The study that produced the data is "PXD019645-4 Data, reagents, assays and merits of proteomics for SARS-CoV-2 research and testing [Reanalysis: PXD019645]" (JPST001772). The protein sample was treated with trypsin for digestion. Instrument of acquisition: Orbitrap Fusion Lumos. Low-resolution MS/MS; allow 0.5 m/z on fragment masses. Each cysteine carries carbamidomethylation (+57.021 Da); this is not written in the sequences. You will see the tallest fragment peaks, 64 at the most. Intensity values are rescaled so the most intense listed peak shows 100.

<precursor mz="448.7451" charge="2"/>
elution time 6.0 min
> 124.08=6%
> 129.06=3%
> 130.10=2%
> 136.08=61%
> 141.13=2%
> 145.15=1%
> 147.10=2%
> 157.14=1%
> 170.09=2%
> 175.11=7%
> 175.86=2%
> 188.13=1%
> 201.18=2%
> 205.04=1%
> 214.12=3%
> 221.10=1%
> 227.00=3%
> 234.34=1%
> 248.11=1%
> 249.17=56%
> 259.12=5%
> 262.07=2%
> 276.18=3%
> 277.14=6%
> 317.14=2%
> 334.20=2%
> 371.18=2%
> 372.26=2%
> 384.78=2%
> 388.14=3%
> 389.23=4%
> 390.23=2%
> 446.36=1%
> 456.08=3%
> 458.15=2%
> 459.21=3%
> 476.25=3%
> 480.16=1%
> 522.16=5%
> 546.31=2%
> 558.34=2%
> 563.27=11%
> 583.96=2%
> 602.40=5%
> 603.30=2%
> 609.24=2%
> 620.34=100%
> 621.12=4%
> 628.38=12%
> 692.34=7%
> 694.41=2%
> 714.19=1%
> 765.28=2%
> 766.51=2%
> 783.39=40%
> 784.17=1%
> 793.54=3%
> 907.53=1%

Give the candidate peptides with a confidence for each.
LYGSSLTR
Estimated confidence: high

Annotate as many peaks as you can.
{"imm. Y": 136.08, "y1": 175.11, "a2": 249.17, "y2": 276.18, "b2": 277.14, "b3-NH3": 317.14, "b3": 334.20, "y3-H2O": 371.18, "y3": 389.23, "y4-NH3": 459.21, "y4": 476.25, "y5": 563.27, "y6-H2O": 602.40, "y6": 620.34, "y7": 783.39}

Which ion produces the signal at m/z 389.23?
m/z 389.23 represents y3, namely the last 3 residues (LTR), charge 1+.

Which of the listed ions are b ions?
b2 and b3.